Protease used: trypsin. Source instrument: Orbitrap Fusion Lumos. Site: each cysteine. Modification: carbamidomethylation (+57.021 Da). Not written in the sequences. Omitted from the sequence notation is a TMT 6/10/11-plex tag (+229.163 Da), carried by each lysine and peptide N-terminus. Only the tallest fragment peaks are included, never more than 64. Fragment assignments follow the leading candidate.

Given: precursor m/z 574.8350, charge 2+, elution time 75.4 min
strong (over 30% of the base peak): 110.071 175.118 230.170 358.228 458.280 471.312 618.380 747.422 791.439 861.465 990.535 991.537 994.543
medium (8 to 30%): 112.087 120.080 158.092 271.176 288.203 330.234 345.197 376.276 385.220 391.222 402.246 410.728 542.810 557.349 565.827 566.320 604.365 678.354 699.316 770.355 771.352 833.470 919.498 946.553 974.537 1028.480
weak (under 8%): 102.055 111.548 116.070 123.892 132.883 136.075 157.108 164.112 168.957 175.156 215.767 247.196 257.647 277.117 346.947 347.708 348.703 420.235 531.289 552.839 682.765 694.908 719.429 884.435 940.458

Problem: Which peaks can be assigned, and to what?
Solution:
| m/z | ion |
|---|---|
| 175.118 | y1 |
| 288.203 | y2 |
| 402.246 | y3 |
| 531.289 | y4 |
| 678.354 | y5 |
| 791.439 | y6 |
| 358.228 | b1 |
| 471.312 | b2 |
| 618.380 | b3 |
| 747.422 | b4 |
| 861.465 | b5 |
| 157.108 | y1-H2O |
| 158.092 | y1-NH3 |
| 271.176 | y2-NH3 |
| 385.220 | y3-NH3 |
| 330.234 | a1 |
| 719.429 | a4 |
| 833.470 | a5 |
| 565.827 | precursor-H2O 2+ |
| 566.320 | precursor-NH3 2+ |
| 277.117 | int. FE |
| 102.055 | Imm-E |
| 112.087 | Imm-R-NH3 |
| 120.080 | Imm-F |
| 230.170 | intact tag |

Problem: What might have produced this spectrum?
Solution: QLFENLR (0.99)